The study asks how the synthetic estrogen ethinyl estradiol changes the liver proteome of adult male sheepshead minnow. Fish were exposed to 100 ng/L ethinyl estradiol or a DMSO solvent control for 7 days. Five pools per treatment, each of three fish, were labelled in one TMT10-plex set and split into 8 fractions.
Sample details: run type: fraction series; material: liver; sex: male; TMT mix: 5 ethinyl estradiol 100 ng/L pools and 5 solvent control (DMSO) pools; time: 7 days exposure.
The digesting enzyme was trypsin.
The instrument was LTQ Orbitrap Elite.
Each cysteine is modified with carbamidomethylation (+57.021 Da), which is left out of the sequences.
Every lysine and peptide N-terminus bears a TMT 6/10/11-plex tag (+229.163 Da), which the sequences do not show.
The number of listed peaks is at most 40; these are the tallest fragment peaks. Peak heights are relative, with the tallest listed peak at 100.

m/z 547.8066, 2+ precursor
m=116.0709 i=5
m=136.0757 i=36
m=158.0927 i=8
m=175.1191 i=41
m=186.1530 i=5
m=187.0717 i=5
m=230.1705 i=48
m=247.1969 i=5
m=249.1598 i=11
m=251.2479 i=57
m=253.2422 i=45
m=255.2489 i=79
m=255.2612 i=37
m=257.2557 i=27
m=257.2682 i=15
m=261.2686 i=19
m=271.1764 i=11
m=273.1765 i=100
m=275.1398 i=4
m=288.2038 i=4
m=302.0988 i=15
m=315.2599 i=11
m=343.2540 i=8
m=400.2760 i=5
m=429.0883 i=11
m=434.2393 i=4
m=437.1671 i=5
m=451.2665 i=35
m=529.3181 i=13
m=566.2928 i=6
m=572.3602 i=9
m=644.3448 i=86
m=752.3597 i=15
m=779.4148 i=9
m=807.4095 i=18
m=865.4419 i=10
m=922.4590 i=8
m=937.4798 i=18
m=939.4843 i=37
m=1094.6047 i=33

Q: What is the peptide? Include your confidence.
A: IGEDYIR (confident, 98%)

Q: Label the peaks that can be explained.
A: 136.0757 is imm(Y) | 158.0927 is y1-NH3 | 175.1191 is y1 | 230.1705 is tag ion | 271.1764 is y2-NH3 | 275.1398 is y4-NH3²⁺ | 288.2038 is y2 | 302.0988 is int(GED) | 315.2599 is a1 | 343.2540 is b1 | 400.2760 is b2 | 434.2393 is y3-NH3 | 451.2665 is y3 | 529.3181 is b3 | 566.2928 is y4 | 644.3448 is b4 | 752.3597 is y6 | 779.4148 is a5 | 807.4095 is b5 | 1094.6047 is precursor

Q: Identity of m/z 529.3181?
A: Identity of m/z 529.3181: b3 - the first 3 residues (IGE), charge 1+.

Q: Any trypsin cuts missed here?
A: No missed cleavages.

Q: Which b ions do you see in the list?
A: b1, b2, b3, b4 and b5.

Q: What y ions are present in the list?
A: y1, y2, y3, y4 and y6.